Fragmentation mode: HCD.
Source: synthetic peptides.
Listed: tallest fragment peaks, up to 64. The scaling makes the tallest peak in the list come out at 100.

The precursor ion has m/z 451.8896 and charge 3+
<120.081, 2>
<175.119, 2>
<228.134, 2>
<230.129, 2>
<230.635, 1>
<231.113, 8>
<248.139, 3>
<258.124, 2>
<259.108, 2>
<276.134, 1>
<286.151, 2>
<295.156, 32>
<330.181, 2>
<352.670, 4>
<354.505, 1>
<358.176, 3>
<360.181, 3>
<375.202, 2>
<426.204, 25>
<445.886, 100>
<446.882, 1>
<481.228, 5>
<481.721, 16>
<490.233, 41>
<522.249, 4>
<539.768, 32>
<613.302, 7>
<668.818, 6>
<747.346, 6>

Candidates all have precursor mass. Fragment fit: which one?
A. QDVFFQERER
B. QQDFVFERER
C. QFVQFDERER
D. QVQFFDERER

C fits best. How many b and y ions match? 5 for A, 4 for B, 10 for C and 7 for D.

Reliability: 0.99
Fragment ions: imm(F) at 120.081, y1 at 175.119, int. VQ at 228.134, y3²⁺ at 230.635, a2 at 248.139, b2-H2O at 258.124, b2-NH3 at 259.108, b2 at 276.134, y2-H2O at 286.151, y4²⁺ at 295.156, y5²⁺ at 352.670, b3-NH3 at 358.176, y8³⁺ at 360.181, b3 at 375.202, y6²⁺ at 426.204, p-H2O³⁺ at 445.886, y7-H2O²⁺ at 481.228, y7-NH3²⁺ at 481.721, y7²⁺ at 490.233, y8²⁺ at 539.768, y9²⁺ at 613.302, b6-H2O at 747.346